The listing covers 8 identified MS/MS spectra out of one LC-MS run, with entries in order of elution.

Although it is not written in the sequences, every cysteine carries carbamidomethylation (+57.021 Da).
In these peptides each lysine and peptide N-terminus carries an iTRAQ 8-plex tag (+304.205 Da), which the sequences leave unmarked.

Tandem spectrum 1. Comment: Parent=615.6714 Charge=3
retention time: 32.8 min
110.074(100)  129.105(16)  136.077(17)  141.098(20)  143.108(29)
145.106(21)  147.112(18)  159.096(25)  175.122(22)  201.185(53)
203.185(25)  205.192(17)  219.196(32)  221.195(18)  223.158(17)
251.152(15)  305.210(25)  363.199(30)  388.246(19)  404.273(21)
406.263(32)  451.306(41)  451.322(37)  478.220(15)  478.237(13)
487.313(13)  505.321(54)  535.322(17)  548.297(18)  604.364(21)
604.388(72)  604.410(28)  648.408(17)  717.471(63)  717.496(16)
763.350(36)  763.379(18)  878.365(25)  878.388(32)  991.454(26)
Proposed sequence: TVVLHIDGLDDTSR
Probability: 0.99
Molecular formula: C72[13C]7H133N22[15N]O27 | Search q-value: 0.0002
Explained peaks: 110.074 -> H immonium, 175.122 -> y_1, 305.210 -> intact tag, 363.199 -> y_3, 406.263 -> b_1, 478.220 -> y_4, 487.313 -> b_2-H2O, 505.321 -> b_2, 604.388 -> b_3, 717.471 -> b_4, 763.350 -> y_7, 878.388 -> y_8, 991.454 -> y_9

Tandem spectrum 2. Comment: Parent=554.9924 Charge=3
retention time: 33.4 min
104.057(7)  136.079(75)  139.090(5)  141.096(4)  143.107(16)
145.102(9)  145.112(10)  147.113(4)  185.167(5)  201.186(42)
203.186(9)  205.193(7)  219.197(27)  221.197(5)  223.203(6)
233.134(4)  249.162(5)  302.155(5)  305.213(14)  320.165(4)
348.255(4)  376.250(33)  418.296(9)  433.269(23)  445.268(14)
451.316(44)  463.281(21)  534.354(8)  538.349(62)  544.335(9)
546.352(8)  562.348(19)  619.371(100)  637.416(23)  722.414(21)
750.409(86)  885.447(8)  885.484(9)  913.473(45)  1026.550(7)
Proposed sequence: ASVGMYLVSK
Probability: 0.99
Molecular formula: C61[13C]14H127N17[15N]2O20S | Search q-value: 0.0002
Explained peaks: 305.213 -> intact tag, 348.255 -> a_1, 376.250 -> b_1, 445.268 -> b_2-H2O, 451.316 -> y_1, 463.281 -> b_2, 534.354 -> a_3, 538.349 -> y_2, 544.335 -> b_3-H2O, 562.348 -> b_3, 619.371 -> b_4, 637.416 -> y_3, 722.414 -> a_5, 750.409 -> b_5, 913.473 -> b_6, 1026.550 -> b_7

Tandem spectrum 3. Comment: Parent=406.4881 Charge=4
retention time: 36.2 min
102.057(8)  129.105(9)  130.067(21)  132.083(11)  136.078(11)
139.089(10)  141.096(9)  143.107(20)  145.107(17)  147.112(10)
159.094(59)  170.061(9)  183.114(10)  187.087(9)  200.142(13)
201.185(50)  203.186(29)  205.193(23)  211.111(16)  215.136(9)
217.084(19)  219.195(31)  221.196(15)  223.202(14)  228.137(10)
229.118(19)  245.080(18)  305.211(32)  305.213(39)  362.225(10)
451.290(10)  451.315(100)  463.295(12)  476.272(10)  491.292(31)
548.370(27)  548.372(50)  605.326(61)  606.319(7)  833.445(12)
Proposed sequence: WNLDELPK
Probability: 0.99
Molecular formula: C61[13C]14H119N17[15N]2O20 | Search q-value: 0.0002
Explained peaks: 159.094 -> W immonium, 305.213 -> intact tag, 451.315 -> y_1, 463.295 -> a_1, 491.292 -> b_1, 548.372 -> y_2, 605.326 -> b_2, 833.445 -> b_4

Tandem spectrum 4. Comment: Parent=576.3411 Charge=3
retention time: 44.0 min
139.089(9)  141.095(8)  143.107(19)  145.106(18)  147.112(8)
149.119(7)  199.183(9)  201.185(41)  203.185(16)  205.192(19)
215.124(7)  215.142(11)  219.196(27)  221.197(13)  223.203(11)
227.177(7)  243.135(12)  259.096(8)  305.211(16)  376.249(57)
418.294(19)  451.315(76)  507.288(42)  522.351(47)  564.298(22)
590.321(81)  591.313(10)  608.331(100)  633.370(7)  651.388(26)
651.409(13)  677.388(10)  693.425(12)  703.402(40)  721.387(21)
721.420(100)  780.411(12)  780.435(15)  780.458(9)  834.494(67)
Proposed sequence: AMTILLEEAK
Probability: 0.99
Molecular formula: C63[13C]14H135N17[15N]2O22S | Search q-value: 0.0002
Explained peaks: 305.211 -> intact tag, 376.249 -> b_1, 451.315 -> y_1, 507.288 -> b_2, 522.351 -> y_2, 590.321 -> b_3-H2O, 608.331 -> b_3, 633.370 -> y_3-H2O, 651.388 -> y_3, 693.425 -> a_4, 703.402 -> b_4-H2O, 721.420 -> b_4, 780.435 -> y_4, 834.494 -> b_5

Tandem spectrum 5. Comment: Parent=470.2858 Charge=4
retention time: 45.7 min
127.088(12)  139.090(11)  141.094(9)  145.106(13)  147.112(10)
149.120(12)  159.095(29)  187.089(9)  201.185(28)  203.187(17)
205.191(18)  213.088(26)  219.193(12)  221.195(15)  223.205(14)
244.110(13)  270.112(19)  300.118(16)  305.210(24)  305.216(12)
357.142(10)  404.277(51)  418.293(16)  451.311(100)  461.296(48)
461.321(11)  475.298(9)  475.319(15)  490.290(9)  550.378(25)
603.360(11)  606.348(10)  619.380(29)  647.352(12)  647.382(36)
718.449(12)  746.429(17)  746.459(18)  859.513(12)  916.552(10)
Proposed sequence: VGWVLGPDSLVK
Probability: 0.99
Molecular formula: C74[13C]14H144N20[15N]2O22 | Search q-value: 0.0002
Explained peaks: 300.118 -> internal-PDS, 305.210 -> intact tag, 404.277 -> b_1, 451.311 -> y_1, 461.296 -> b_2, 550.378 -> y_2, 619.380 -> a_3, 647.382 -> b_3, 718.449 -> a_4, 746.459 -> b_4, 859.513 -> b_5, 916.552 -> b_6

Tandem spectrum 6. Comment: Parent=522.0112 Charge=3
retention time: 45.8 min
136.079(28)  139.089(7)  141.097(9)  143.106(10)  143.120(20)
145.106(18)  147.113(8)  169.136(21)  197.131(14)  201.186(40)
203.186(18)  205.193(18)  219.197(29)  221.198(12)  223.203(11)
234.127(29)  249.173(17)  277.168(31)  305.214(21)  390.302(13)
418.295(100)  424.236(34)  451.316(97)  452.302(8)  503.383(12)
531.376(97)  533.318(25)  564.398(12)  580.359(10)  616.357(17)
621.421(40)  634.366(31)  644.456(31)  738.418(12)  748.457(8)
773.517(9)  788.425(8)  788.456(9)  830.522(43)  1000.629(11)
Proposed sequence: LLIEGLGLK
Probability: 0.99
Molecular formula: C59[13C]14H130N16[15N]2O18 | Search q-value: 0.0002
Explained peaks: 390.302 -> a_1, 418.295 -> b_1, 451.316 -> y_1, 503.383 -> a_2, 531.376 -> b_2, 564.398 -> y_2, 621.421 -> y_3, 644.456 -> b_3, 830.522 -> b_5, 1000.629 -> b_7

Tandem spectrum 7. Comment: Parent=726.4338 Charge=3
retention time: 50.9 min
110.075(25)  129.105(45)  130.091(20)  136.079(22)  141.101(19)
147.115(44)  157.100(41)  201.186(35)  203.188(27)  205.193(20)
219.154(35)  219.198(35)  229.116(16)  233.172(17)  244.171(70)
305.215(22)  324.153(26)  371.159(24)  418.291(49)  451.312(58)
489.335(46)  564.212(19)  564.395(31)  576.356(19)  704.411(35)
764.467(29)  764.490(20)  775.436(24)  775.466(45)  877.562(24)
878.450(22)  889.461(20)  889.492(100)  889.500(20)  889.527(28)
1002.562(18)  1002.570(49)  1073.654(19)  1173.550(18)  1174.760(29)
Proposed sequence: LASQANIAQVLAELK
Probability: 0.99
Molecular formula: C83[13C]14H169N25[15N]2O28 | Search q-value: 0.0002
Explained peaks: 418.291 -> b_1, 451.312 -> y_1, 489.335 -> b_2, 564.395 -> y_2, 576.356 -> b_3, 704.411 -> b_4, 764.490 -> y_4, 775.466 -> b_5, 877.562 -> y_5, 889.500 -> b_6, 1002.570 -> b_7

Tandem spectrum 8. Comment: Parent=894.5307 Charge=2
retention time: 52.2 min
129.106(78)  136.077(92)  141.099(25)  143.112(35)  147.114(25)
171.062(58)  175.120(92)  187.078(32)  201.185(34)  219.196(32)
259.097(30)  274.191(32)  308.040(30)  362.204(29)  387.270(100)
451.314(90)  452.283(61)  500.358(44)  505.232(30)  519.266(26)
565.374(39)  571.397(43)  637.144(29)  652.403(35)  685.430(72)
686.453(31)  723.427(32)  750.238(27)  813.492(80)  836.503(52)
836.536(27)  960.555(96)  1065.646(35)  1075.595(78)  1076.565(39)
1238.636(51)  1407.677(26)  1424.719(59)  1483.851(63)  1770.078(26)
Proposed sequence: FLSAIISSVDK
Probability: 0.99
Molecular formula: C68[13C]14H138N18[15N]2O23 | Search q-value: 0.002
Explained peaks: 451.314 -> y_1, 452.283 -> b_1, 565.374 -> b_2, 652.403 -> b_3, 723.427 -> b_4, 836.503 -> b_5, 1065.646 -> y_7

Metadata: Derived from Felis catus. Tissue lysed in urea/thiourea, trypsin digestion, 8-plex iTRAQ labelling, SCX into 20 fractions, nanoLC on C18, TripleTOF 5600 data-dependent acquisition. Experimental condition: time: 7 days post-infection. Proteins were digested with trypsin. Instrument used: TripleTOF 5600.